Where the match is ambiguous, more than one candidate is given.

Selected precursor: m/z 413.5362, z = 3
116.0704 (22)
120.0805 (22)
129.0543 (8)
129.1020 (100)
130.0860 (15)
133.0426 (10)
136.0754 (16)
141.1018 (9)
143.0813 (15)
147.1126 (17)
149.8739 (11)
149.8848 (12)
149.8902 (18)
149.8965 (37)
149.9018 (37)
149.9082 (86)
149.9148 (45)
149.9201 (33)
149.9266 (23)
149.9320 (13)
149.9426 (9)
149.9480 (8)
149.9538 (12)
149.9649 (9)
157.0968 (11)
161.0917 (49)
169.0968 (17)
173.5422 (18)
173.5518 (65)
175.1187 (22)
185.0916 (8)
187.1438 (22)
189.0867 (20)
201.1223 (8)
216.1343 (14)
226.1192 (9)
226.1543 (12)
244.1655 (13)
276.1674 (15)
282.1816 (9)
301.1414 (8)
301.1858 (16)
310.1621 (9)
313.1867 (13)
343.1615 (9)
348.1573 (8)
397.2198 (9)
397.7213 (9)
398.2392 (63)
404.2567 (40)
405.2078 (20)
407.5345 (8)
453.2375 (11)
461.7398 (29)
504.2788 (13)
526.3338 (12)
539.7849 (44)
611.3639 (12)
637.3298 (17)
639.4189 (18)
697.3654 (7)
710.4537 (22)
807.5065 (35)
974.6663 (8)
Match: C[+57.0215]GVERPYTTR, probability 0.90
Mods: carbamidomethylation on C1
Formula: C51H83N17O17S
Backbone bonds with an ion: 6 of 9
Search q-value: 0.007
Source protein: Dedicator of cytokinesis protein 10 (Dock10, Q8BZN6)
Residues: 2158-2167
Observed mass: 1237.587 Da
Residues the ladder does not order: G2-V3, P6-T8
Ion assignments: 133.04 = a1, 136.08 = imm. Y, 175.12 = y1, 276.17 = y2, 310.16 = y5-18^2, 397.22 = y6^2, 397.72 = y6^2+i, 407.53 = precursor-18^3, 461.74 = y7^2, 539.78 = y9^2, 637.33 = y5

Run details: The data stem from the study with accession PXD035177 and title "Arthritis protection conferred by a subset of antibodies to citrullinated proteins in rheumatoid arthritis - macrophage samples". The origin of the sample is Mus musculus. Sample conditions: material: macrophage protein extract; treatment: LPS stimulation overnight; dose: 500 ng/ml LPS; extract: immunoprecipitation with biotinylated monoclonal antibody. For digestion, trypsin was used. MS/MS on Orbitrap Fusion Lumos, fragmentation by HCD.